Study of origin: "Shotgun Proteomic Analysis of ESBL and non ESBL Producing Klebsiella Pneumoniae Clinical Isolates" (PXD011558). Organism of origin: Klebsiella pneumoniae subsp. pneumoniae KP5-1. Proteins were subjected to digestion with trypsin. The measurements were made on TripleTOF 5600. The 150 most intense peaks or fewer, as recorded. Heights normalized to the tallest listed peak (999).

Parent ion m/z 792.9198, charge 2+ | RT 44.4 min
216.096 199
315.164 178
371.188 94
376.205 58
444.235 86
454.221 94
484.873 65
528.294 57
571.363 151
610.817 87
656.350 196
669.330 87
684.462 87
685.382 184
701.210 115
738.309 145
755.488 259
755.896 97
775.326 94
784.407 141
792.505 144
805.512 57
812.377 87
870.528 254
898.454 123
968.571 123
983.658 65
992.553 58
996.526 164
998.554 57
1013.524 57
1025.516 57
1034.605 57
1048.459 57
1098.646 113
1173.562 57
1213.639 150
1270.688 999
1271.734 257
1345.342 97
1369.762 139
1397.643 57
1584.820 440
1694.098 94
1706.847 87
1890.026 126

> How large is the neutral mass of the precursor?
1583.825 Da, where the mass equals 2 times (m/z − 1.00728).

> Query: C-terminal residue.
Arginine, written R.

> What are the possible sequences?
NTVGDDLDALVAILR
Est. probability: 90%

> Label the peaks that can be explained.
y12 = 1270.688 | y7 = 755.488 | y8 = 870.528 | b2 = 216.096 | y13++ = 685.382 | b3 = 315.164 | y11 = 1213.639 | precursor-NH3++ = 784.407 | y13 = 1369.762 | y10 = 1098.646 | y6 = 684.462